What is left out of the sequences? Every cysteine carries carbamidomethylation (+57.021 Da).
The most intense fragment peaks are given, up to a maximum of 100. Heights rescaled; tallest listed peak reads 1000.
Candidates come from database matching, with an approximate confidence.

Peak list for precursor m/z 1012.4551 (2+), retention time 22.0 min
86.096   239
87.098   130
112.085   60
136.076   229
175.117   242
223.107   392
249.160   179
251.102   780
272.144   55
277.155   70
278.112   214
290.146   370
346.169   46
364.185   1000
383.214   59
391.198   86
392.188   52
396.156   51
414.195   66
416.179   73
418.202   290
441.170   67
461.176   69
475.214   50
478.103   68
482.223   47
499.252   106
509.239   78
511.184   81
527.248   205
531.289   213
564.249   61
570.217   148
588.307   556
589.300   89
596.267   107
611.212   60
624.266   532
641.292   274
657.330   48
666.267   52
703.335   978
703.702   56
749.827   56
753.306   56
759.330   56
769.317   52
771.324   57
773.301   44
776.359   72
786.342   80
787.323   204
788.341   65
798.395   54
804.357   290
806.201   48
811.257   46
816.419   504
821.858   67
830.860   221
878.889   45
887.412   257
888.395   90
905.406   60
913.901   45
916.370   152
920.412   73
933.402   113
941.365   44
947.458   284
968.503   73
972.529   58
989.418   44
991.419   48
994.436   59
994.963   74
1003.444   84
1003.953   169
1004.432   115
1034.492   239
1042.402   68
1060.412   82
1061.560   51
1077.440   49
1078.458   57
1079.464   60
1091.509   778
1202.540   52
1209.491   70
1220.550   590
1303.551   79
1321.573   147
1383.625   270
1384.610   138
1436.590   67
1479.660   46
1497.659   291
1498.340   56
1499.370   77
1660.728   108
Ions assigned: 175.117 (y1), 290.146 (y2), 418.202 (y3), 531.289 (y4), 588.307 (y5), 703.335 (y6), 816.419 (y7), 947.458 (y8), 1034.492 (y9), 1091.509 (y10), 1220.550 (y11), 1383.625 (y12), 1497.659 (y13), 1660.728 (y14), 830.860 (y14²⁺), 887.412 (y15²⁺), 251.102 (b2), 364.185 (b3), 527.248 (b4), 641.292 (b5), 804.357 (b6), 933.402 (b7), 1077.440 (b9), 1321.573 (b11), 1436.590 (b12), 798.395 (y7-H2O), 1202.540 (y11-H2O), 1479.660 (y13-H2O), 821.858 (y14-H2O²⁺), 878.889 (y15-NH3²⁺), 509.239 (b4-H2O), 624.266 (b5-NH3), 786.342 (b6-H2O), 787.323 (b6-NH3), 916.370 (b7-NH3), 1060.412 (b9-NH3), 1303.551 (b11-H2O), 223.107 (a2), 499.252 (a4), 776.359 (a6), 905.406 (a7), 1003.444 (prec-H2O²⁺), 1003.953 (prec-NH3²⁺), 249.160 (internal-YL-CO), 277.155 (internal-YL), 278.112 (internal-YN), 391.198 (internal-LYN), 414.195 (internal-N(deam)GLQ), 570.217 (internal-YNYE), 86.096 (imm. L/I), 112.085 (imm. R-NH3), 136.076 (imm. Y)
Hits: {"SYLYNYEGSMLN(deam)GLQDR": "99%"}
Modifications: deamidation on N12 | Formula: C88H130N22O31S | Calculated monoisotopic mass: 2022.8993 Da | Explained intensity: 80% | Bonds covered: 15 of 16 | Residues whose order the peaks leave open: S1-Y2

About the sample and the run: Protease for the digest: trypsin. Fragmented by CID.